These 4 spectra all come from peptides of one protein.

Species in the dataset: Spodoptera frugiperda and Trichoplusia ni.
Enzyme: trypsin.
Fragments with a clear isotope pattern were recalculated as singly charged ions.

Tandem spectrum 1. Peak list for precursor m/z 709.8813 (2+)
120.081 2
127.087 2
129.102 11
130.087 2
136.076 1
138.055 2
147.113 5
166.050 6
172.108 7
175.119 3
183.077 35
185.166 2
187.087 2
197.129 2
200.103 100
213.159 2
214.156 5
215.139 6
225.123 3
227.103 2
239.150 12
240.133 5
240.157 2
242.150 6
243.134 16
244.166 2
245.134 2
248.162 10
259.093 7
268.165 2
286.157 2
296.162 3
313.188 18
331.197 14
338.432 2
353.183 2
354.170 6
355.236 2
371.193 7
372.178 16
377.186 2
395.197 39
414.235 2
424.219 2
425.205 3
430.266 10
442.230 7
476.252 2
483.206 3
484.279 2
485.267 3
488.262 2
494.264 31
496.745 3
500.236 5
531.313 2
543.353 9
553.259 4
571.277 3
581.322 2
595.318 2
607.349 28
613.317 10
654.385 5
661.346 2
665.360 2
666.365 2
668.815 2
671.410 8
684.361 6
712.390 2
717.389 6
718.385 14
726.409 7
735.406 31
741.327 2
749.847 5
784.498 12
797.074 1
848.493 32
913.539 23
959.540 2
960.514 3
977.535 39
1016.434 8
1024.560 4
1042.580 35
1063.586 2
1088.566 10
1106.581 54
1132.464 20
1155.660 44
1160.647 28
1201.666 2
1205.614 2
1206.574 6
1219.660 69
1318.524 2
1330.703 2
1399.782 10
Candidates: {"AQLEELQIVM[Oxidation]TK": "99%"}
Peaks accounted for:
* 129.102 = y1-H2O
* 130.087 = y1-NH3
* 147.113 = y1
* 172.108 = a2
* 183.077 = b2-NH3
* 185.166 = internal-IV-CO
* 200.103 = b2
* 213.159 = internal-IV
* 214.156 = internal-QL-CO
* 215.139 = internal-LE-CO
* 225.123 = internal-LE-H2O
* 242.150 = internal-QL
* 243.134 = internal-LE
* 248.162 = y2
* 259.093 = internal-EE
* 296.162 = b3-NH3
* 313.188 = b3
* 331.197 = y3-CH4SO
* 353.183 = internal-QLE-H2O
* 355.236 = internal-LQI
* 371.193 = internal-QLE
* 372.178 = internal-LEE
* 377.186 = y3-H2O
* 395.197 = y3
* 414.235 = a4
* 424.219 = b4-H2O
* 425.205 = b4-NH3
* 430.266 = y4-CH4SO
* 442.230 = b4
* 476.252 = y4-H2O
* 484.279 = internal-ELQI
* 494.264 = y4
* 500.236 = internal-QLEE
* 543.353 = y5-CH4SO
* 553.259 = b5-H2O
* 571.277 = b5
* 607.349 = y5
* 665.360 = y11-H2O^2
* 671.410 = y6-CH4SO
* 684.361 = b6
* 718.385 = y6-NH3
* 735.406 = y6
* 784.498 = y7-CH4SO
* 848.493 = y7
* 913.539 = y8-CH4SO
* 960.514 = y8-NH3
* 977.535 = y8
* 1024.560 = b9
* 1042.580 = y9-CH4SO
* 1088.566 = y9-H2O
* 1106.581 = y9
* 1155.660 = y10-CH4SO
* 1219.660 = y10
* 1330.703 = y11-NH3

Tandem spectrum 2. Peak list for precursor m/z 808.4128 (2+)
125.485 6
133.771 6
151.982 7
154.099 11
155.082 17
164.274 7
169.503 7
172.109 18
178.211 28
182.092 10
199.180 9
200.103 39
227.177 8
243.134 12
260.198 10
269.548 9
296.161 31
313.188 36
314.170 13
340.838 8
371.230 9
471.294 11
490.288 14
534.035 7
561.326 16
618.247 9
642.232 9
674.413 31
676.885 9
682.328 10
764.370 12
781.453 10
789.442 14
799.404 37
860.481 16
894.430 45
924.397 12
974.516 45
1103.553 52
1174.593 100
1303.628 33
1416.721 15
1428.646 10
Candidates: {"QALEAENADLATELK": "99%"}
Peaks accounted for:
* 172.109 = a2
* 182.092 = b2-H2O
* 200.103 = b2
* 243.134 = internal-LE
* 260.198 = y2
* 296.161 = b3-NH3
* 313.188 = b3
* 314.170 = internal-ALE
* 371.230 = y3-H2O
* 490.288 = y4
* 561.326 = y5
* 674.413 = y6
* 789.442 = y7
* 799.404 = precursor-H2O^2
* 860.481 = y8
* 924.397 = b9-H2O
* 974.516 = y9
* 1103.553 = y10
* 1174.593 = y11
* 1303.628 = y12
* 1416.721 = y13

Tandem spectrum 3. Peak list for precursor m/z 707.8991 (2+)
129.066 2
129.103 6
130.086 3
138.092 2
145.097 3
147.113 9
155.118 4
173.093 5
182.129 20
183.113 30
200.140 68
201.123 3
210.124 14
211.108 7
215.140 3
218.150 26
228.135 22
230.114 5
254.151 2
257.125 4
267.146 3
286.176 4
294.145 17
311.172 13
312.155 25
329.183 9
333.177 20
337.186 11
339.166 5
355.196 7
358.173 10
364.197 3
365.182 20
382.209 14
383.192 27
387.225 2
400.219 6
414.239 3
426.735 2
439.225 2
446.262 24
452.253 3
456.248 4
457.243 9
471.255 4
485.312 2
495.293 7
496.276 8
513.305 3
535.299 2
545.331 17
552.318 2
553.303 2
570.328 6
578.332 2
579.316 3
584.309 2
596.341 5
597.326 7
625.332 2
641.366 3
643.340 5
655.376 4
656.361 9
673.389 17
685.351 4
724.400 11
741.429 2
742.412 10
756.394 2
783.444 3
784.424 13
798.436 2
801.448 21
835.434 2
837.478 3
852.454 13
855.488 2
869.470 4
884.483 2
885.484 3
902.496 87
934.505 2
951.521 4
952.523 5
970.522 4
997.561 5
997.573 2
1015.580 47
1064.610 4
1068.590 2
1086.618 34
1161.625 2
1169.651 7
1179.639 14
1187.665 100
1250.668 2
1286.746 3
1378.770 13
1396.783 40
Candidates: {"QVTALTQQVLDAK": "99%"}
Peaks accounted for:
* 129.103 = y1-H2O
* 130.086 = y1-NH3
* 145.097 = internal-TA-CO
* 147.113 = y1
* 173.093 = internal-TA
* 200.140 = a2
* 201.123 = y2-NH3
* 210.124 = b2-H2O
* 211.108 = b2-NH3
* 215.140 = internal-LT
* 218.150 = y2
* 228.135 = b2
* 230.114 = internal-TQ
* 257.125 = internal-QQ
* 286.176 = internal-TAL
* 311.172 = b3-H2O
* 312.155 = b3-NH3
* 329.183 = b3
* 333.177 = y3
* 358.173 = internal-TQQ
* 382.209 = b4-H2O
* 383.192 = b4-NH3
* 387.225 = internal-TALT
* 400.219 = b4
* 414.239 = internal-ALTQ
* 446.262 = y4
* 456.248 = internal-QVLD
* 457.243 = internal-TQQV
* 471.255 = internal-LTQQ
* 485.312 = a5
* 495.293 = b5-H2O
* 496.276 = b5-NH3
* 513.305 = b5
* 535.299 = y10-NH3^2
* 545.331 = y5
* 596.341 = b6-H2O
* 597.326 = b6-NH3
* 655.376 = y6-H2O
* 656.361 = y6-NH3
* 673.389 = y6
* 724.400 = b7-H2O
* 742.412 = b7
* 783.444 = y7-H2O
* 784.424 = y7-NH3
* 801.448 = y7
* 852.454 = b8-H2O
* 884.483 = y8-H2O
* 902.496 = y8
* 951.521 = b9-H2O
* 997.573 = y9-H2O
* 1015.580 = y9
* 1064.610 = b10-H2O
* 1086.618 = y10
* 1169.651 = y11-H2O
* 1179.639 = b11-H2O
* 1187.665 = y11
* 1250.668 = b12-H2O

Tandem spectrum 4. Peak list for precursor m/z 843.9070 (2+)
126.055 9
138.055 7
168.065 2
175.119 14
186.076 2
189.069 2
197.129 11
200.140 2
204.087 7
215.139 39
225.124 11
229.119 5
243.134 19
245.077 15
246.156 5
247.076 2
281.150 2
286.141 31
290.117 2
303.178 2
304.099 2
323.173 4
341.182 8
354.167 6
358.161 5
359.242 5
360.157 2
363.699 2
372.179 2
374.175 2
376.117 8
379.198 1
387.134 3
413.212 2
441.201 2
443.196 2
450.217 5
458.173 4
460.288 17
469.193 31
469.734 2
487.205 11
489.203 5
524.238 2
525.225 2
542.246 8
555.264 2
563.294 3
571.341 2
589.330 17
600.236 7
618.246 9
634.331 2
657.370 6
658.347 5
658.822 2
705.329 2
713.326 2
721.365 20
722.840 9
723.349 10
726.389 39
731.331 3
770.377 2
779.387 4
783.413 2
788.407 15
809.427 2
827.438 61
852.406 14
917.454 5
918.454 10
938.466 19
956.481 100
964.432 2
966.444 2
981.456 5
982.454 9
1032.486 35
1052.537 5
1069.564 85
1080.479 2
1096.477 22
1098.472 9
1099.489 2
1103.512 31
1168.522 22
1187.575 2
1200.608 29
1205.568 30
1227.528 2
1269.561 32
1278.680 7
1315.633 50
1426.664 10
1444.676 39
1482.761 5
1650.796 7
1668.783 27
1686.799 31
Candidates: {"ELEDMLETHETLAR": "99%"}
Peaks accounted for:
* 175.119 = y1
* 215.139 = a2
* 225.124 = b2-H2O
* 243.134 = b2
* 245.077 = internal-ED
* 246.156 = y2
* 247.076 = internal-DM
* 354.167 = b3-H2O
* 358.161 = internal-LED
* 359.242 = y3
* 360.157 = internal-DML
* 372.179 = b3
* 374.175 = internal-MLE
* 376.117 = internal-EDM
* 460.288 = y4
* 469.193 = b4-H2O
* 469.734 = y8-H2O^2
* 487.205 = b4
* 489.203 = internal-LEDM
* 589.330 = y5
* 600.236 = b5-H2O
* 618.246 = b5
* 722.840 = y12^2
* 723.349 = y12^2+i
* 726.389 = y6
* 731.331 = b6
* 770.377 = y13-H2O^2
* 779.387 = y13^2
* 809.427 = y7-H2O
* 827.438 = y7
* 938.466 = y8-H2O
* 956.481 = y8
* 1052.537 = y9-NH3
* 1069.564 = y9
* 1098.472 = b9
* 1200.608 = y10
* 1227.528 = b10
* 1315.633 = y11
* 1426.664 = y12-H2O
* 1444.676 = y12
* 1686.799 = precursor

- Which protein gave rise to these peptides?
  Myosin heavy chain, non-muscle isoform X1 (LOC113492215, A0A7E5VAS2, Trichoplusia ni).